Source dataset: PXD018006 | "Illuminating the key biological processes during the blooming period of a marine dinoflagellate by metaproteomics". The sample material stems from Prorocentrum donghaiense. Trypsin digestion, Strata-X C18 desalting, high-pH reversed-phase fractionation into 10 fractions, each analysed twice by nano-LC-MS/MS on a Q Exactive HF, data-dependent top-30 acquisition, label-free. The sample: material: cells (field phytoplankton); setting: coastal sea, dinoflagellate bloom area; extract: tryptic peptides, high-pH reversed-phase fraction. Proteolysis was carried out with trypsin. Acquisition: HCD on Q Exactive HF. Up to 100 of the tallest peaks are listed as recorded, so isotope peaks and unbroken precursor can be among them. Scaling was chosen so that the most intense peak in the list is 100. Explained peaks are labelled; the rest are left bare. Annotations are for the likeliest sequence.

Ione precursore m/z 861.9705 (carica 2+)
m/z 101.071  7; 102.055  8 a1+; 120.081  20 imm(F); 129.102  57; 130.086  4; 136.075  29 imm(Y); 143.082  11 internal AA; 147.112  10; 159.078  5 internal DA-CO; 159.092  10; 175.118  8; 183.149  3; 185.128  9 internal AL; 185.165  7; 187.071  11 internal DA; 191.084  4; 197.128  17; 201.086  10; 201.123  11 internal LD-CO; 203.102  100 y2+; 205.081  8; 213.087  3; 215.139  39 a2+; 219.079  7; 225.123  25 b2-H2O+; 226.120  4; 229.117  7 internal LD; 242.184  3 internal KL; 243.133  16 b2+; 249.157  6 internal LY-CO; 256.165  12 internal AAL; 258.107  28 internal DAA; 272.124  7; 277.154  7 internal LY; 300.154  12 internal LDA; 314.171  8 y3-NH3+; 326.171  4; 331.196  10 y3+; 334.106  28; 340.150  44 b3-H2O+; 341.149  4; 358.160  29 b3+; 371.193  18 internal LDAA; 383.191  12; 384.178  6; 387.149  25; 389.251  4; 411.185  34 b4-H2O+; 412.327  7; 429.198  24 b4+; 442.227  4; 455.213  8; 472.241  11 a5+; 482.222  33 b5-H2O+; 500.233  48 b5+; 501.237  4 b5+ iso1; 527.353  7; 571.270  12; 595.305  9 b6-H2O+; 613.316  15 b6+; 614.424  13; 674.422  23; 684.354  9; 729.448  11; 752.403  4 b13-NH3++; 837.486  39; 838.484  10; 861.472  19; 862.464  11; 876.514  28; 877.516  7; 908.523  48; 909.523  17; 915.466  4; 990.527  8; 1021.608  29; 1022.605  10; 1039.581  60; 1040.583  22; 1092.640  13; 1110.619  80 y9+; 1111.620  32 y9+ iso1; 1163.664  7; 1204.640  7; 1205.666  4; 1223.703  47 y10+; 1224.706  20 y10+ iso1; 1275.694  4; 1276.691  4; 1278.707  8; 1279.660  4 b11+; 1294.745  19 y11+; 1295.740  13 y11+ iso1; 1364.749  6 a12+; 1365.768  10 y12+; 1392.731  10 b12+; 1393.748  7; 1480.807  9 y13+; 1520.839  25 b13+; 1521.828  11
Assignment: ELDAALLYFDKLKPS
Confidence: 0.99
Modifications: none | Calculated monoisotopic mass: 1721.9240 Da | Precursor error: +1.4 ppm | Explained intensity: 56% | Cleavages seen: 8 of 14 | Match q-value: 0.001 | Measured neutral mass: 1721.926 Da | Cleavage: one end was not made by the enzyme | Order not fixed by the main ion series: E1-L2, L7-K11, P14-S15